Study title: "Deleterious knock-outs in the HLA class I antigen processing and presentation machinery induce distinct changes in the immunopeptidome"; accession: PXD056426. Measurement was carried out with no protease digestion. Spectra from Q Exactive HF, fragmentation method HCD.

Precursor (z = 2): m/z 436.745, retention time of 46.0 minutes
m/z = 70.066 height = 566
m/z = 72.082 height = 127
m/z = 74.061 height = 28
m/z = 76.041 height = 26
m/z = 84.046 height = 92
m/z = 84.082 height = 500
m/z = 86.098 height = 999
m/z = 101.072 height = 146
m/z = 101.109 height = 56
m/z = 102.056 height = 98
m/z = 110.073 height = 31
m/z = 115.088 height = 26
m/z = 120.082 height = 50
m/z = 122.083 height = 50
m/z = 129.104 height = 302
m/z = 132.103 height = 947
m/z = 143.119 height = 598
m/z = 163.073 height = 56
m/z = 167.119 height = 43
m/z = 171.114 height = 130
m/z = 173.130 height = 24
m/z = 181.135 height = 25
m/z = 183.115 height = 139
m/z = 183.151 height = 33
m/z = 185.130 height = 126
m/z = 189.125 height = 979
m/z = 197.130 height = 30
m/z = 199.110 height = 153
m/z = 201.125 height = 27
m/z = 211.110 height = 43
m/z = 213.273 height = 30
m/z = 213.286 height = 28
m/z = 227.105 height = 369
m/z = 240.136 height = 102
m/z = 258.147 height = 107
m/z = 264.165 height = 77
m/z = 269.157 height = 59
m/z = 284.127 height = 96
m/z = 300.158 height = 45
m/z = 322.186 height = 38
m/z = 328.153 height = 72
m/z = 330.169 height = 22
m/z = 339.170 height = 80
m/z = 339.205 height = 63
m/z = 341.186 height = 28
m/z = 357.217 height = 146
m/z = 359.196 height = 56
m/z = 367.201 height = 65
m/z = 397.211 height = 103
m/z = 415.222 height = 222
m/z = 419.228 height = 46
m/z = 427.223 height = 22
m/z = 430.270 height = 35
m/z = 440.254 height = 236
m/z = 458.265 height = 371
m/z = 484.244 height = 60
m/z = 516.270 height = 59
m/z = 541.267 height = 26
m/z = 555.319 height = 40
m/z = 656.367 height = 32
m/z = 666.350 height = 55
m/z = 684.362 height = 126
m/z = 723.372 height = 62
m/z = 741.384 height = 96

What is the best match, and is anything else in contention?
1. KEVTPEGL [95%]

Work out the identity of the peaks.
132.103 → y1
189.125 → y2
415.222 → y4
516.270 → y5
258.147 → b2
357.217 → b3
458.265 → b4
555.319 → b5
684.362 → b6
741.384 → b7
171.114 → y2-H2O
300.158 → y3-H2O
397.211 → y4-H2O
240.136 → b2-H2O
339.205 → b3-H2O
440.254 → b4-H2O
269.157 → b5-H2O++
666.350 → b6-H2O
723.372 → b7-H2O
101.109 → a1
430.270 → a4
656.367 → a6
173.130 → internal-VT-CO
183.115 → internal-VT-H2O
199.110 → internal-TP
201.125 → internal-VT
227.105 → internal-PE
284.127 → internal-PEG
328.153 → internal-TPE
330.169 → internal-EVT
427.223 → internal-EVTP
70.066 → imm. P
72.082 → imm. V
74.061 → imm. T
84.046 → imm. E-H2O
84.082 → imm. K-NH3
86.098 → imm. L/I
102.056 → imm. E

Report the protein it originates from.
Bifunctional phosphoribosylaminoimidazole carboxylase/phosphoribosylaminoimidazole succinocarboxamide synthetase (PAICS, P22234), residues 235 to 242.